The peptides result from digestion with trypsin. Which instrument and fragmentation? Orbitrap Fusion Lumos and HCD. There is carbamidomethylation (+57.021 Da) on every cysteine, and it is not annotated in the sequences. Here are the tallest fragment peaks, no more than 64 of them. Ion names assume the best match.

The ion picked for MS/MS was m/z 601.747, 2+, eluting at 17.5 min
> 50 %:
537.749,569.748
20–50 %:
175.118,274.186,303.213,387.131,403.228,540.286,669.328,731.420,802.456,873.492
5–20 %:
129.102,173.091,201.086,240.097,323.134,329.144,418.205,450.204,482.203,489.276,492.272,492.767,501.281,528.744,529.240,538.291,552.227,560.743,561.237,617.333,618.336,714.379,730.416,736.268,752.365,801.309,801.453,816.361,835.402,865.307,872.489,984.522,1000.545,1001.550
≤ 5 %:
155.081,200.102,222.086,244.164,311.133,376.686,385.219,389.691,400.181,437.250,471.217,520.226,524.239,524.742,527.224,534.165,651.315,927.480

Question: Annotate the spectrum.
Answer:
y1 +R 175.118
y2 +V 274.186
y3 +E 403.228
y4 +H 540.286
y5 +E 669.328
y6 +M(ox) 816.361
y7^2 +M(ox) 482.203
b2 +(pyro)-QQ 240.097
b3 +M(ox) 387.131
b4 +M(ox) 534.165
y3-H2O 385.219
y5-H2O 651.315
y6-CH4SO 752.365
y7-CH4SO^2 450.204
b2-H2O 222.086
b3-CH4SO 323.134
b6-CH4SO 736.268
b7-CH4SO 865.307
precursor-CH4SO^2 569.748

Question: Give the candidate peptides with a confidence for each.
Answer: {"(pyro)-QQM(ox)M(ox)EHEVR": 0.99}

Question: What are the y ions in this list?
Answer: y1, y2, y3, y4, y5, y6 and y7.

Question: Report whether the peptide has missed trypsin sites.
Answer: Missed cleavages: none.

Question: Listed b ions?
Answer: b2, b3 and b4.